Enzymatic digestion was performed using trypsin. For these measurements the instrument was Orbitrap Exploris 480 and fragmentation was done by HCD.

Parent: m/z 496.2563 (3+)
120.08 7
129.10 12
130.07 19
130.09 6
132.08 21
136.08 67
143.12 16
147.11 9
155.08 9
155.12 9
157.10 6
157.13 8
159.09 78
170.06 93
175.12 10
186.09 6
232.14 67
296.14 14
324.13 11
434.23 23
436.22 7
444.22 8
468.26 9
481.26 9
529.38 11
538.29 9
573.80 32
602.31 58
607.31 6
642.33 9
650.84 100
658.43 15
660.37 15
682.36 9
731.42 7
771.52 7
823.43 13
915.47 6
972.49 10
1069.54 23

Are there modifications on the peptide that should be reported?
No, nothing to report.

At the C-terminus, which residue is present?
Residue: arginine (R).

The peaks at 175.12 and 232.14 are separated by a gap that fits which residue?
They sit 57.02 apart, and that matches glycine (G) (residue mass 57.02).

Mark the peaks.
136.08 -> immonium Y | 155.08 -> internal PG | 159.09 -> immonium W | 175.12 -> y1 | 186.09 -> internal AN | 232.14 -> y2 | 434.23 -> y12+++ | 444.22 -> y4 | 481.26 -> y8++ | 538.29 -> y9++ | 573.80 -> y10++ | 602.31 -> y11++ | 642.33 -> y12-NH3++ | 650.84 -> y12++ | 682.36 -> y6-NH3

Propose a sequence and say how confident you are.
WPGANYVVRPDGR
Estimated probability: 99%